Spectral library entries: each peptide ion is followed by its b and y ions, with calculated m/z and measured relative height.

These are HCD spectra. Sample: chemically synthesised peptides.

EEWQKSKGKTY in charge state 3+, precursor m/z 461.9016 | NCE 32
182.081 770 y1
259.092 208 b2
283.129 562 y2
298.674 62 y5^2+
342.190 229 y6^2+
406.237 541 y7^2+
411.224 62 y3
468.245 562 y4
470.267 333 y8^2+
551.288 166 b9^2+
563.306 999 y9^2+
596.340 250 y5
601.812 749 b10^2+
627.828 208 y10^2+
683.372 541 y6
811.467 458 y7
939.526 83 y8

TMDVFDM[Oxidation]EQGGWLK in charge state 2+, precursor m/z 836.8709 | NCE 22
147.113 190 y1
233.095 190 b2
260.197 210 y2
348.122 639 b3
446.276 90 y3
447.191 380 b4
503.298 30 y4
560.319 200 y5
594.259 150 b5
613.779 160 y10^2+
663.313 100 y11^2+
688.378 140 y6
709.286 70 b6
720.827 260 y12^2+
786.347 40 y13^2+
817.420 150 y7
964.456 180 y8
985.364 30 b8
1079.483 559 y9
1113.423 40 b9
1226.551 999 y10
1325.620 170 y11
1440.646 410 y12

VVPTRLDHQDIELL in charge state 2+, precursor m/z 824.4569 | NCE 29
132.102 20 y1
199.144 140 b2
245.186 50 y2
487.313 10 y4
523.791 40 b9^2+
553.346 20 b5
581.304 400 b10^2+
637.846 230 b11^2+
702.367 999 b12^2+
725.388 330 y12^2+
730.398 20 y6
758.910 320 b13^2+
774.923 20 y13^2+
781.457 90 b7
867.457 30 y7
918.516 100 b8
1046.574 50 b9
1161.601 70 b10
1274.685 30 b11
1403.728 30 b12
1449.770 170 y12

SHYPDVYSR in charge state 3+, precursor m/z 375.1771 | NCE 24
175.119 100 y1
213.111 80 y3^2+
225.098 230 b2
262.151 440 y2
262.645 20 y4^2+
300.624 50 b5^2+
388.162 539 b3
425.214 999 y3
485.214 20 b4
524.283 130 y4
600.241 549 b5
639.310 30 y5
699.310 130 b6

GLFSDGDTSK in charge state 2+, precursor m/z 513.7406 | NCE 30
147.113 20 y1
171.113 220 b2
234.145 70 y2
318.181 50 b3
335.193 160 y3
428.688 140 y8^2+
450.219 30 y4
507.241 260 y5
622.268 440 y6
709.300 999 y7
856.368 839 y8